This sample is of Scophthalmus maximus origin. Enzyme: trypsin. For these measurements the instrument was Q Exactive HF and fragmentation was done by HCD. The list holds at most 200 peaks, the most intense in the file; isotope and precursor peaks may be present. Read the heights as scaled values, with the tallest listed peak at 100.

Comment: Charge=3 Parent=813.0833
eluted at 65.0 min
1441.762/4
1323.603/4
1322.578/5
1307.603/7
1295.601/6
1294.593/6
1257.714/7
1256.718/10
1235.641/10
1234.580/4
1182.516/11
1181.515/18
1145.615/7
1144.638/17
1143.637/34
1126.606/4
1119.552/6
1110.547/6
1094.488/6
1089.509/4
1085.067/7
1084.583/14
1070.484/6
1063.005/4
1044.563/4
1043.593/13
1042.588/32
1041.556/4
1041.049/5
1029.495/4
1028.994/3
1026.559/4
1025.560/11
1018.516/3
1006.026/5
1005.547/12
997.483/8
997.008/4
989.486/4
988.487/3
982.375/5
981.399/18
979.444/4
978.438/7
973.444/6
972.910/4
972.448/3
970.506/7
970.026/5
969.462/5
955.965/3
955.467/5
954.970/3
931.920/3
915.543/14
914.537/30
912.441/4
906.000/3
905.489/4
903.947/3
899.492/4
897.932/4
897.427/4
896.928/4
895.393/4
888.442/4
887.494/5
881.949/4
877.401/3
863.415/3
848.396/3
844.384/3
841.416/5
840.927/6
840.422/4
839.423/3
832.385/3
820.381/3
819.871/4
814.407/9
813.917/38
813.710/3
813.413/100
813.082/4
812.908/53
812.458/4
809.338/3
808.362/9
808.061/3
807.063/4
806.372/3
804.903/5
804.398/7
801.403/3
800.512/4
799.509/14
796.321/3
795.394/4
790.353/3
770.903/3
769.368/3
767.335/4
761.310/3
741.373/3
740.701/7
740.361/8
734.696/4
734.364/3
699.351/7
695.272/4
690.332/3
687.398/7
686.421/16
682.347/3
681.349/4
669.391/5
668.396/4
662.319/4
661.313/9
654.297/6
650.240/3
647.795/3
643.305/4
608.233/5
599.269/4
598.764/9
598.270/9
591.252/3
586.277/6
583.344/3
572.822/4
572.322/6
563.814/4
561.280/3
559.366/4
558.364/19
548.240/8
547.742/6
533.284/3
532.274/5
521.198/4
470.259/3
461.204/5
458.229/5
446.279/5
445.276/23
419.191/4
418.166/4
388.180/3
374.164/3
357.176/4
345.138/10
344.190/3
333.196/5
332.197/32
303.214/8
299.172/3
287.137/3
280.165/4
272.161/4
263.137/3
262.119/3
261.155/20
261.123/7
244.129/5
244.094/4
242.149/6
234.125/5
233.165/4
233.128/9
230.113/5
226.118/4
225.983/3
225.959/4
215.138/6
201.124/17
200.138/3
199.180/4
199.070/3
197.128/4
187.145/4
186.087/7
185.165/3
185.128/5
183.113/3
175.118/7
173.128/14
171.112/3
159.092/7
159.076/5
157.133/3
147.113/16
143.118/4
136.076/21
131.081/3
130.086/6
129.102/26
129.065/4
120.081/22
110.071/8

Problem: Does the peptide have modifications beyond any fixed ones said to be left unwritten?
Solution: Yes. Modification entry: oxidation on M7.

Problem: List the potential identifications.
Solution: ISPYAEM[Oxidation]STGQLTQDLQLLANK, almost certain

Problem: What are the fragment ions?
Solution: y(10) = 1143.637; y(3) = 332.197; y(9) = 1042.588; y(8) = 914.537; y(1)-H2O = 129.102; y(4) = 445.276; immonium Y = 136.076; y(2) = 261.155; y(5) = 558.364; b(11) = 1181.515; y(10) isotope = 1144.638; b(2) = 201.124; y(6) = 686.421; y(1) = 147.113; y(8) isotope = 915.543; y(7) = 799.509; a(2) = 173.128; y(9) isotope = 1043.593; b(11) isotope = 1182.516; y(9)-NH3 = 1025.560; y(11) = 1256.718; TQD internal = 345.138; b(7) = 808.362; PY-CO internal = 233.128; b(6) = 661.313; GQ internal = 186.087; y(11) isotope = 1257.714; PY internal = 261.123; b(9)-H2O = 978.438; y(20)-NH3^2 = 1110.547; QL internal = 242.149; LT internal = 215.138; b(12) isotope = 1295.601; y(10)^2 = 572.322; b(12) = 1294.593; y(1)-NH3 = 130.086; y(2)-NH3 = 244.129; LA internal = 185.128; b(5) = 532.274; PYAE internal = 461.204; y(4) isotope = 446.279; TQ internal = 230.113; y(6)-NH3 = 669.391; TG internal = 159.076; LT-CO internal = 187.145; LT-H2O internal = 197.128; precursor^3 = 813.082; b(6) isotope = 662.319; QD internal = 244.094; PYAEM[Oxidation]S internal = 695.272; SPYA internal = 419.191; b(3)-H2O = 280.165; y(10)-NH3 = 1126.606; b(8) = 895.393; y(9)-NH3 isotope = 1026.559; precursor-H2O^3 = 807.063; y(5) isotope = 559.366; y(10)^2 isotope = 572.822; b(6)-H2O = 643.305; y(10)-NH3^2 = 563.814; QDL internal = 357.176; y(7) isotope = 800.512; b(9)-H2O isotope = 979.444; b(7)-H2O = 790.353; LA-CO internal = 157.133; TGQ internal = 287.137; DLQL internal = 470.259; GQL internal = 299.172; STGQ internal = 374.164; b(2)-H2O = 183.113; y(2)^2 = 131.081